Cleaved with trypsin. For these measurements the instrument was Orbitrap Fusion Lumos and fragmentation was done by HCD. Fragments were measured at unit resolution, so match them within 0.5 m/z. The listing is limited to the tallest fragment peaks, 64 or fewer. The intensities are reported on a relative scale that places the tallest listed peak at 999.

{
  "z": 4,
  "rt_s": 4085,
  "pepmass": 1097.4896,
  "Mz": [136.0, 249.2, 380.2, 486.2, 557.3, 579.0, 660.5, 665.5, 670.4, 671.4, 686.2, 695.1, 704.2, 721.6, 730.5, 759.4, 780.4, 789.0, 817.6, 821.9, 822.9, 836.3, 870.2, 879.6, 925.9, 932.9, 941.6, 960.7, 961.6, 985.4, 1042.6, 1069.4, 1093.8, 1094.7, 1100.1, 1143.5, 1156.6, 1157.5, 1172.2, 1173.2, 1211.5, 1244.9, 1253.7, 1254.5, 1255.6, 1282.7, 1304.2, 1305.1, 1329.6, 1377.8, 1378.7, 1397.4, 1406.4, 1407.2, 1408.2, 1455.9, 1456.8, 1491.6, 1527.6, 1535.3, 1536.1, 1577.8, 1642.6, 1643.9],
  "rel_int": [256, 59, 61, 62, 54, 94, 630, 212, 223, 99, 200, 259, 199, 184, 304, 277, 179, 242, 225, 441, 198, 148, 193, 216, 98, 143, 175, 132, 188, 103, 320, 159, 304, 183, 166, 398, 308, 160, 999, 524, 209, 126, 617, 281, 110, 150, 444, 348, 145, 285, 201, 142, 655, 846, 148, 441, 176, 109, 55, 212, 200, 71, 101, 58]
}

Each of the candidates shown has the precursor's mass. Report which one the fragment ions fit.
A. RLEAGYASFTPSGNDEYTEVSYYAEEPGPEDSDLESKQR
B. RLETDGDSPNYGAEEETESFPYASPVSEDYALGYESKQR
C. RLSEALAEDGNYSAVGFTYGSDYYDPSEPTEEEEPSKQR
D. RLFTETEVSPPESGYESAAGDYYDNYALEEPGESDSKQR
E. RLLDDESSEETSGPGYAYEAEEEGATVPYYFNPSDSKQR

Result: C, RLSEALAEDGNYSAVGFTYGSDYYDPSEPTEEEEPSKQR.

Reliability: firm, 99%
Identified fragments: {"1329.6": "y11", "665.5": "y11^2", "1642.6": "y14", "821.9": "y14^2", "879.6": "y15^2", "1100.1": "y18^2", "1143.5": "y19^2", "1172.2": "y20^2", "1253.7": "y21^2", "836.3": "y21^3", "1304.2": "y22^2", "1377.8": "y23^2", "1406.4": "y24^2", "1455.9": "y25^2", "1491.6": "y26^2", "486.2": "b4", "557.3": "b5", "670.4": "b6", "1042.6": "b10", "1156.6": "b11", "579.0": "b11^2", "660.5": "b12^2", "704.2": "b13^2", "789.0": "b15^2", "817.6": "b16^2", "941.6": "b18^2", "1527.6": "y13-18", "985.4": "b9 or y8-17", "136.0": "imm. Y", "671.4": "b6 isotope", "1157.5": "b11 isotope"}